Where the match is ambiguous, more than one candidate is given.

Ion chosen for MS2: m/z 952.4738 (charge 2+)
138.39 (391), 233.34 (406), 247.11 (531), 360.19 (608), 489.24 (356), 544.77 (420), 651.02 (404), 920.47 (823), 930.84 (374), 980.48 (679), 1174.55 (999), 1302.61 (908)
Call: M[Oxidation]VIEIQGHSDYQQAIR (confidence 90%)
Modifications: oxidation on M1
Formula: C81H130N24O27S
Calculated mass: 1902.9258 Da
Share of listed intensity explained: 71%
Species: Aspergillus brasiliensis
Neutral mass: 1902.933 Da
Ion assignments: b2 at 247.11 | b3 at 360.19 | b4 at 489.24 | p-CH4SO²⁺ at 920.47 | y8 at 980.48 | y10 at 1174.55 | y11 at 1302.61

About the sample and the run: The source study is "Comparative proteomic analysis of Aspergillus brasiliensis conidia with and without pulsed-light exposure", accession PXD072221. Biological source: Aspergillus brasiliensis CBS 101740. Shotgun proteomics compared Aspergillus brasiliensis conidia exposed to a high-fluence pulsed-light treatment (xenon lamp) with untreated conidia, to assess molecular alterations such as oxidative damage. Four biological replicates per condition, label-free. Experimental condition: strain: CBS 101740; material: conidia; treatment: pulsed light; dose: 1.24 J/cm2. Protein digestion was performed with trypsin. The instrument was Q Exactive HF.